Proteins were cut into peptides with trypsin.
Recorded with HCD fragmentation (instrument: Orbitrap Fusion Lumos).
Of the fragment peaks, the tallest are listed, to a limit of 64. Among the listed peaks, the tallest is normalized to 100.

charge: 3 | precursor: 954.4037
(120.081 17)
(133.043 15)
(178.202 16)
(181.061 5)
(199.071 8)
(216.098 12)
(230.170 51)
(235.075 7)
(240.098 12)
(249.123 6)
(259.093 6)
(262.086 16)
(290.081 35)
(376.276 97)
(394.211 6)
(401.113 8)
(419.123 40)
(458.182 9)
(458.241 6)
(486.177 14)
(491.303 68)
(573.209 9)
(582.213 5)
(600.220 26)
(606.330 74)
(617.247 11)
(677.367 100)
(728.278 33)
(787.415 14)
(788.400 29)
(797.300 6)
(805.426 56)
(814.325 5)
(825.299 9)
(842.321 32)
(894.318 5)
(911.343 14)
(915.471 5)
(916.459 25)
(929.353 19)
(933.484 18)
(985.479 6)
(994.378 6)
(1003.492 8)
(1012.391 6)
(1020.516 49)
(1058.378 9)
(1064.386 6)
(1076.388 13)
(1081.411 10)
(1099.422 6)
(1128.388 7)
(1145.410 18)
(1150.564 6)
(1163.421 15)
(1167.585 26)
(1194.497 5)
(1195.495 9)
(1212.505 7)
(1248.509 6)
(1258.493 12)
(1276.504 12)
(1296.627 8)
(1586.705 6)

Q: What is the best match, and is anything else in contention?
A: STC[+57.0215]HNQNSM[+15.9949]SIC[+57.0215]EEFSQQADDK[+229.1629] 0.99

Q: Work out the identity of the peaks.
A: 120.081 F immonium | 133.043 C(cam) immonium | 216.098 int. SQ | 230.170 whole tag | 235.075 int. SM[+15.9949] | 259.093 int. EE | 262.086 int. TC[+57.0215] | 290.081 int. C[+57.0215]E | 376.276 y1 | 394.211 y5-H2O 2+ | 401.113 int. C[+57.0215]EE-H2O | 419.123 int. C[+57.0215]EE | 458.182 a4 | 458.241 y6-H2O 2+ | 486.177 b4 | 491.303 y2 | 573.209 b10-H2O 2+ | 582.213 b10 2+ | 600.220 b5 | 606.330 y3 | 677.367 y4 | 728.278 b6 | 787.415 y5-H2O | 788.400 y5-NH3 | 805.426 y5 | 814.325 a7 | 825.299 b7-NH3 | 842.321 b7 | 911.343 b8-H2O | 915.471 y6-H2O | 916.459 y6-NH3 | 929.353 b8 | 933.484 y6 | 1003.492 y7-NH3 | 1012.391 b9-CH4SO | 1020.516 y7 | 1058.378 b9-H2O | 1076.388 b9 | 1099.422 b10-CH4SO | 1145.410 b10-H2O | 1150.564 y8-NH3 | 1163.421 b10 | 1167.585 y8 | 1212.505 b11-CH4SO | 1248.509 a11 | 1258.493 b11-H2O | 1276.504 b11 | 1296.627 y9

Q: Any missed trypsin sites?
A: Missed cleavages: none.